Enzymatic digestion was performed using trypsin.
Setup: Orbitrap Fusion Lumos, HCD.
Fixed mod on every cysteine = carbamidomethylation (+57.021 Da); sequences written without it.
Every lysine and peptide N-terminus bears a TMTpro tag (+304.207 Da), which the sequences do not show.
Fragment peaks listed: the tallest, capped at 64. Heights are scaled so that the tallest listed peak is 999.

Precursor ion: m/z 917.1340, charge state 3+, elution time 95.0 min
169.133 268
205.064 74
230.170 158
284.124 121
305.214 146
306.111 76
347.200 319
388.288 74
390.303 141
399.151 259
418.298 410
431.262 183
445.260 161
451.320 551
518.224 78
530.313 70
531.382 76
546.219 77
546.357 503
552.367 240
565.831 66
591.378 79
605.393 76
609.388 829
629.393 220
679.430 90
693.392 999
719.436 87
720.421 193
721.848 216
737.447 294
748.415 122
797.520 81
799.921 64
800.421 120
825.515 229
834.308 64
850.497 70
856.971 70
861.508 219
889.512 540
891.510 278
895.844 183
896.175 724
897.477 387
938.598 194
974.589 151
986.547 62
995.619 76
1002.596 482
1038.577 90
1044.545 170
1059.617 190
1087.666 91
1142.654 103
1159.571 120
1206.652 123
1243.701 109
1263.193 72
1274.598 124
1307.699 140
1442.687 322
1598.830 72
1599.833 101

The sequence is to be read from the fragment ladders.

The uncharged mass of the precursor at m/z 917.1340 (3+) is 2748.380 Da.

y series, read from the C-terminus, starting from water plus a proton (19.018):
y1 451.320: +432.302 = K(+304.21)
y2 552.367: +101.047 = T
y3 609.388: +57.021 = G
y4 737.447: +128.059 = Q
y5 897.477: +160.030 = C(+57.02)
y6 1044.545: +147.068 = F
y7 1159.571: +115.026 = D
y8 1274.598: +115.027 = D
y10 1442.687: +168.089 = a gap that fits A + P (order open)
MH+ exceeds the last y ion by 1306.70, corresponding to a gap (residues unknown)

b ladder from the N-terminus, baseline proton = 1.007:
b1 418.298: +417.291 = L/I with the terminal +304.21
b2 546.357: +128.059 = Q
b3 693.392: +147.035 = M(+15.99)
b5 889.512: +196.120 = a gap that fits P + V (order open)
b6 1002.596: +113.084 = L/I
b7 1059.617: +57.021 = G
b8 1206.652: +147.035 = M(+15.99)
b9 1307.699: +101.047 = T

What the steps support is LQM[Oxidation][gap 196.120]LGM[Oxidation]T[gap 168.089]DDFCQGTK; they leave the rest open. Leu and Ile weigh the same, so both are written L.

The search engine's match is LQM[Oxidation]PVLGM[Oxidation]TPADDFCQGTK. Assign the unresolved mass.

196.120 Da is PV, whose residues add up to 196.121.
168.089 Da is PA, whose residues add up to 168.090.
Peptide mass: 2748.378 Da (calculated).

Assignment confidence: 99%
Annotated peaks: 205.064: internal GM[Oxidation] | 284.124: internal PAD | 305.214: whole tag | 306.111: internal GM[Oxidation]T | 390.303: a1 | 399.151: internal PADD | 418.298: b1 | 451.320: y1 | 546.219: internal PADDF | 546.357: b2 | 552.367: y2 | 591.378: y3-H2O | 609.388: y3 | 629.393: b3-CH4SO | 693.392: b3 | 719.436: y4-H2O | 720.421: y4-NH3 | 721.848: y10^2 | 737.447: y4 | 825.515: b5-CH4SO | 889.512: b5 | 897.477: y5 | 938.598: b6-CH4SO | 995.619: b7-CH4SO | 1002.596: b6 | 1044.545: y6 | 1059.617: b7 | 1142.654: b8-CH4SO | 1159.571: y7 | 1206.652: b8 | 1243.701: b9-CH4SO | 1274.598: y8 | 1307.699: b9 | 1442.687: y10